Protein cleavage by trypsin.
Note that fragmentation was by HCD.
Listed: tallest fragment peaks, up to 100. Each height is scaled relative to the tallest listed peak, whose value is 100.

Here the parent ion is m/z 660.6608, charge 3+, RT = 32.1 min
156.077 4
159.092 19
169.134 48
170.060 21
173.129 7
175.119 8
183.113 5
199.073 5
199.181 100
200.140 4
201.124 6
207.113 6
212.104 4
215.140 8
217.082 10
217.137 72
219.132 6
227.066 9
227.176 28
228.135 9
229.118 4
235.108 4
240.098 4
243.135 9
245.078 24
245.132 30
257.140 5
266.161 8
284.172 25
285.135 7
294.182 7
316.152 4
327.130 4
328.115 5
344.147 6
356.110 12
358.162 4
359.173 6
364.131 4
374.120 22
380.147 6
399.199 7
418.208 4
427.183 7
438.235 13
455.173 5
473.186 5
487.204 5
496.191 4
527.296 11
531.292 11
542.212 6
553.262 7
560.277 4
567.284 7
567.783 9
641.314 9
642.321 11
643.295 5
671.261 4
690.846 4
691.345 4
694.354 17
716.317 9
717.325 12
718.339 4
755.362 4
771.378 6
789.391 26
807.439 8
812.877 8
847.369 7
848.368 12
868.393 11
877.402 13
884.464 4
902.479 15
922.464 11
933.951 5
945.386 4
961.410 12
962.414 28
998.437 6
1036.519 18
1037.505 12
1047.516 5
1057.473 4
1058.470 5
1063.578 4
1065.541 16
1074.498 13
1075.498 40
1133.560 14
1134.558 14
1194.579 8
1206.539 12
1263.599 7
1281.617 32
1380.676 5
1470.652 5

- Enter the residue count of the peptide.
  It contains 16 residues.

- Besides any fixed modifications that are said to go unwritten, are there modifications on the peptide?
  None to report.

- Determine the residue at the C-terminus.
  Lysine, i.e. K.

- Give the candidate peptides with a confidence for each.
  {"LLEDEVSEYIFDKDHK": "99%"}

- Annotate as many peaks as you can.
    284.17 y2
  399.20 y3
  527.30 y4
  642.32 y5
  789.39 y6
  902.48 y7
  1065.54 y8
  1194.58 y9
  1281.62 y10
  641.31 y10^2
  1380.68 y11
  690.85 y11^2
  755.36 y12^2
  812.88 y13^2
  877.40 y14^2
  933.95 y15^2
  227.18 b2
  266.16 y2-H2O
  771.38 y6-H2O
  884.46 y7-H2O
  1047.52 y8-H2O
  1263.60 y10-H2O
  868.39 y14-H2O^2
  199.18 a2
  316.15 internal EVS
  344.15 internal DEV
  356.11 internal EDE-H2O
  358.16 internal LED
  374.12 internal EDE
  380.15 internal SEY
  473.19 internal EDEV
  487.20 internal LEDE
  691.35 y11^2 13C
Probable co-eluting peptide: IMLNMYDGSFK [z=2] - b2 245.13, y2 294.18, y4 438.24, y5 553.26, y7 847.37, y8 961.41, y9 1074.50